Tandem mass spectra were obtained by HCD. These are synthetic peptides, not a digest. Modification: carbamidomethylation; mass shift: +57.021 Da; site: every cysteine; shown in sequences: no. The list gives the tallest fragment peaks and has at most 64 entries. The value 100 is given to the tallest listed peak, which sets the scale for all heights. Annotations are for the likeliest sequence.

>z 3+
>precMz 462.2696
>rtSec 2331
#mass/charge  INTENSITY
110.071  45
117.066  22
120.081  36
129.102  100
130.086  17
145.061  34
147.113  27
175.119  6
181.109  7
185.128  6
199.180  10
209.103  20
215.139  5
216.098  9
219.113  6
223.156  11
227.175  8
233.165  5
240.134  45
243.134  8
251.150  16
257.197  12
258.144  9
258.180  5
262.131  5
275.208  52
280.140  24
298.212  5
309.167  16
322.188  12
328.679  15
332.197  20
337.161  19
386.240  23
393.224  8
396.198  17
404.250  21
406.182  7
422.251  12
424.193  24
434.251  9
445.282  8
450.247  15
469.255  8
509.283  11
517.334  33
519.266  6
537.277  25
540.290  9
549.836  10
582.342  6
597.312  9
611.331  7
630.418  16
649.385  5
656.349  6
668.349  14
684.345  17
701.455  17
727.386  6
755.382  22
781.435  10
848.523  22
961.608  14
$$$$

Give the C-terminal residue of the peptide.
K = lysine.

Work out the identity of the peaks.
y1 +K (147.113), y2 +K (275.208), y3 +E (404.250), y4 +L (517.334), y5 +L (630.418), y6 +A (701.455), y7 +F (848.523), y8 +L (961.608), y9++ +H (549.836), y12++ +GAA (649.385), b2 +SG (145.061), b3 +A (216.098), b5 +AH (424.193), b6 +L (537.277), b7 +F (684.345), b8 +A (755.382), y1-H2O (129.102), y1-NH3 (130.086), y2-H2O (257.197), y2-NH3 (258.180), y3-H2O (386.240), b5-H2O (406.182), b6-H2O (519.266), b12-NH3++ (611.331), a2 (117.066), a5 (396.198), a6 (509.283), a7 (656.349), a8 (727.386), internal-AH-CO (181.109), internal-AL (185.128), internal-LL-CO (199.180), internal-AH (209.103), internal-LE-CO (215.139), internal-FA (219.113), internal-HL-CO (223.156), internal-LL (227.175), internal-EK-H2O (240.134), internal-LE (243.134), internal-HL (251.150), internal-EK (258.144), internal-AAH (280.140), internal-ALL (298.212), internal-AHL (322.188), internal-LFA (332.197), internal-GAAH (337.161), internal-AAHL (393.224), internal-LFAL (445.282), internal-AHLF (469.255), immonium H (110.071), immonium F (120.081)

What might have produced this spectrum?
SGAAHLFALLEKK
Reliability: 0.99

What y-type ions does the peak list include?
y1, y2, y3, y4, y5, y6, y7, y8, y9 and y12.

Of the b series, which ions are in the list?
b2, b3, b5, b6, b7 and b8.

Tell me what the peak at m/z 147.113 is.
That's y1 at m/z 147.113, in other words the last residue (K), charge 1+.